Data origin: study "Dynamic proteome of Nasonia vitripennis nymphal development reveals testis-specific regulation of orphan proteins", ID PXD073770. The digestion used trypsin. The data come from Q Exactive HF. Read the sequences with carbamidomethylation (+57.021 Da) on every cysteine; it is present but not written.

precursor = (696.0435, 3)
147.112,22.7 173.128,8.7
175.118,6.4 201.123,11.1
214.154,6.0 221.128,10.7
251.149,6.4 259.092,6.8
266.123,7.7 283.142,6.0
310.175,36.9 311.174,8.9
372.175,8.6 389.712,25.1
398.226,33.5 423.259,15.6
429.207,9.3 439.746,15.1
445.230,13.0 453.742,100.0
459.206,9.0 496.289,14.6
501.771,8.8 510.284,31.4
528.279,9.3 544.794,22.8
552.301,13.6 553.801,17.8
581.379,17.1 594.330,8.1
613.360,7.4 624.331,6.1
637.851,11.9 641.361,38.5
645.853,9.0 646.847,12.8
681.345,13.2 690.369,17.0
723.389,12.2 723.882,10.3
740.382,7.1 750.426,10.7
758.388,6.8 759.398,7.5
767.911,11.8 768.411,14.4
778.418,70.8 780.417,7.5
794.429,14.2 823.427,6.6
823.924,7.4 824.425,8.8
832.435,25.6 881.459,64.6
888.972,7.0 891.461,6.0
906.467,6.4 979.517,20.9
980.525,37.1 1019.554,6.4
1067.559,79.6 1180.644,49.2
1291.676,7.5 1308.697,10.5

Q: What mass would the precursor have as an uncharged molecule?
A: It is 2085.109 Da, since (m/z − 1.00728) × 3 gives that value.

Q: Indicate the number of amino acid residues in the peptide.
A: The peptide is 18 residues long.

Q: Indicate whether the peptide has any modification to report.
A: No.

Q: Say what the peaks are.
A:
147.112,y1
173.128,int LS-28
201.123,int LS
251.149,int IH
259.092,int EE
266.123,int HQ
310.175,y2
372.175,int LEE
389.712,b7^2+
423.259,y3
429.207,b4
445.230,b8-17^2+
453.742,b8^2+
459.206,int SLEE
501.771,b9-17^2+
510.284,b9^2+
528.279,b5
544.794,b10-18^2+
552.301,y4
553.801,b10^2+
594.330,b11-18^2+
624.331,b6-17
637.851,b12-18^2+
641.361,b6
645.853,y11-18^2+
646.847,b12^2+
681.345,y5
690.369,prec-17^3+
723.389,y12^2+
750.426,a7
759.398,b14-17^2+
767.911,b14^2+
768.411,b14^2+ isotope
778.418,b7
794.429,y6
823.427,b15-18^2+
823.924,b15-17^2+
824.425,b15-17^2+ isotope
832.435,b15^2+
881.459,y7
888.972,b16^2+
906.467,b8
979.517,y17^2+
980.525,y8
1019.554,b9
1067.559,y9
1180.644,y10
1291.676,y11-17
1308.697,y11

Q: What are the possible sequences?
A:
1. KGQDVIHQLSVSLEELYK: near certain, 99%

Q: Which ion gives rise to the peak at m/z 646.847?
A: m/z 646.847 is labelled b12^2+, which refers to the first 12 residues (KGQDVIHQLSVS), charge 2+.